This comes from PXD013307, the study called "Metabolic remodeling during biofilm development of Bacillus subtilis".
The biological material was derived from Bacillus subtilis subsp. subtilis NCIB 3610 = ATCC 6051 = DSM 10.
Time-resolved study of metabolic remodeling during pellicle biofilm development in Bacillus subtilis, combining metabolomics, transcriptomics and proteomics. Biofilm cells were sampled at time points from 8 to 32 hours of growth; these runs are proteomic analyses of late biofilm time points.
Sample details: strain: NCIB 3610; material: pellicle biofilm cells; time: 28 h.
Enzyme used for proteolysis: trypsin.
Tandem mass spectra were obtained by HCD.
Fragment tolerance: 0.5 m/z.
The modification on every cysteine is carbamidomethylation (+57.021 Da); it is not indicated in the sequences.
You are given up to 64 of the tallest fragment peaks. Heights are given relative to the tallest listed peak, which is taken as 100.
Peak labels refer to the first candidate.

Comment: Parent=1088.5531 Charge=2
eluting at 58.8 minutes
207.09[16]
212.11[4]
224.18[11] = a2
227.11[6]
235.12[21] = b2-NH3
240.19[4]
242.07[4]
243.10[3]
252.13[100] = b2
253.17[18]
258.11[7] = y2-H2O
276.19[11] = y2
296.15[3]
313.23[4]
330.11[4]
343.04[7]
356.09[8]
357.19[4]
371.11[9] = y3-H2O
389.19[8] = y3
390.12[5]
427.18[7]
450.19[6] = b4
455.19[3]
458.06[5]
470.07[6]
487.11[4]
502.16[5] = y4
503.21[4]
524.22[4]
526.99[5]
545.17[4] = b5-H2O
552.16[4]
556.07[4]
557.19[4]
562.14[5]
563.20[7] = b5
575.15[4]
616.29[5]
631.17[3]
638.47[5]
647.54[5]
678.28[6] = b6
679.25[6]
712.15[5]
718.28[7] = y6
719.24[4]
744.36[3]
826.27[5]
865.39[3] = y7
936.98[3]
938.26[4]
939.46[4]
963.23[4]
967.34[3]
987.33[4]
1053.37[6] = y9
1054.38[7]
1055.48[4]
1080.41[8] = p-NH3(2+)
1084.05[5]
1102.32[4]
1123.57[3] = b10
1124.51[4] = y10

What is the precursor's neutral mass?
With 1.00728 as the proton mass, (m/z − 1.00728) × 2 = 2175.092 Da.

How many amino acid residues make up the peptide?
Number of residues: 19.

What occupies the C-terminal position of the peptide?
K, that is, lysine.

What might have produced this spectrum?
  HNPTIDFLNASTFSELIEK, 99%